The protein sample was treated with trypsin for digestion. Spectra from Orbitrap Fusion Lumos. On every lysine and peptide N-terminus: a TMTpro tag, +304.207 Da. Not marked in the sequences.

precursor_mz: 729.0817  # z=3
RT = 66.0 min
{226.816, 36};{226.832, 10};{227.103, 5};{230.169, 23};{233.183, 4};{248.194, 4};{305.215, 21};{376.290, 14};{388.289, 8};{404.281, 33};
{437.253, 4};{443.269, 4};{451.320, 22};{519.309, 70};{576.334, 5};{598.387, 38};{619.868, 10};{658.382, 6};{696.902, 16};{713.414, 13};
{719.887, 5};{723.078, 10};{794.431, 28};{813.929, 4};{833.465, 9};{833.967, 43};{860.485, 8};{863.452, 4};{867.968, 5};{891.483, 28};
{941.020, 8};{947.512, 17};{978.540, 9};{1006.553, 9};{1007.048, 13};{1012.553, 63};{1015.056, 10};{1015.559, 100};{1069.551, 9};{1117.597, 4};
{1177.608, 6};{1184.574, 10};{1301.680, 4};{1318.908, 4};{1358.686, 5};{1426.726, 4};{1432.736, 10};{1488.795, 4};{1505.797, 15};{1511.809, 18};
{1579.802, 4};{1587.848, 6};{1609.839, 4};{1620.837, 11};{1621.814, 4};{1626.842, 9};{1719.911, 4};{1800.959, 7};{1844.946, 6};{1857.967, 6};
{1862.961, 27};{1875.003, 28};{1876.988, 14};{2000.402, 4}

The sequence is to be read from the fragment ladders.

Precursor neutral mass is 2184.223 Da (m/z 729.0817, charge state 3+).

The y ladder begins at 19.018 (water plus a proton) and is read from the C-terminus:
y1 451.320: +432.302 = K(+304.21)
y2 598.387: +147.067 = F
y3 713.414: +115.027 = D
y4 860.485: +147.071 = F
y5 947.512: +87.027 = S
y7 1177.608: +230.096 = maybe E + T, or M + V; order not shown
Spacing between the final y ion and MH+: 1007.62 = a stretch that the mass alone does not identify

b ladder (N-terminus first), start = proton (1.007):
b1 404.281: +403.274 = V with the terminal +304.21
b2 519.309: +115.028 = perhaps D
b3 576.334: +57.025 = G
b? 1587.848: +1011.514 = a stretch that the mass alone does not identify
Last b -> MH+ - H2O (whole peptide): 579.37 = maybe F + K(+304.21); order not shown

The complement of y 1177.608 lies 432.30 from b 576.334: K(+304.21)

Reading, N- to C-terminus: V<gap 115.028>GK<gap 230.096>SFDFK (unresolved stretches are given as masses).

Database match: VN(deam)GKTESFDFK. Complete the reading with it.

- N(deam): calculated 115.027, observed 115.028
- TE: calculated 230.090, observed 230.096
Whole peptide: calculated 2184.225 Da, measured 2184.223.

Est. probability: 99%
Annotation: 451.320 = y1; 598.387 = y2; 713.414 = y3; 860.485 = y4; 947.512 = y5; 1177.608 = y7; 833.967 = y9(2+); 891.483 = y10(2+); 404.281 = b1; 519.309 = b2; 576.334 = b3; 619.868 = b6(2+); 1587.848 = b9; 794.431 = b9(2+); 867.968 = b10(2+); 376.290 = a1; 723.078 = p-H2O(3+); 305.215 = whole tag